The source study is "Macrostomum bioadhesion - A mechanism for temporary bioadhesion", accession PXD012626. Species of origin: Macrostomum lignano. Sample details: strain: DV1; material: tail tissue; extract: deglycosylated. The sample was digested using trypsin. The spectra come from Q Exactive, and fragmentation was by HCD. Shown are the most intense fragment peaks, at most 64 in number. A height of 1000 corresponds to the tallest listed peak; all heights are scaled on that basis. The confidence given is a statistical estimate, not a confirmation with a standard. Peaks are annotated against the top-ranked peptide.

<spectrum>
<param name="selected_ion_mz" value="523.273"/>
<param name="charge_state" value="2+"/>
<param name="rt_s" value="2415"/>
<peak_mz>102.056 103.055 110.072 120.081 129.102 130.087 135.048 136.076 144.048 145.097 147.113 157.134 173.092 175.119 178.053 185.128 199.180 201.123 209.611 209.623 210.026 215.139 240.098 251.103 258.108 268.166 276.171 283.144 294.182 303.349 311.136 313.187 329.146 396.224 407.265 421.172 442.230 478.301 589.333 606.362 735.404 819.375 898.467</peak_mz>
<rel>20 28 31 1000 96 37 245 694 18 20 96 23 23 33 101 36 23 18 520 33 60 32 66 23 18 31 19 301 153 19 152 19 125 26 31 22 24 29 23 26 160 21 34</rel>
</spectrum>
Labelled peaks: 102.06 immonium E; 120.08 immonium F; 129.10 y1-H2O+; 130.09 y1-NH3+; 136.08 immonium Y; 147.11 y1+; 157.13 int. AI-CO; 185.13 int. AI; 240.10 int. EQ-H2O; 258.11 int. EQ; 276.17 y2-H2O+; 283.14 a2+; 294.18 y2+; 311.14 b2+; 313.19 int. QAI; 329.15 int. EQA; 407.27 y3+; 421.17 int. YEQ; 442.23 int. EQAI; 478.30 y4+; 589.33 y5-NH3+; 606.36 y5+; 735.40 y6+; 898.47 y7+
Proposed sequence: FYEQAIFK (almost certain)
Molecular formula: C52H72N10O13 | Backbone bonds with an ion: 7 of 7 | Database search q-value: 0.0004 | Order not shown by the fragments: none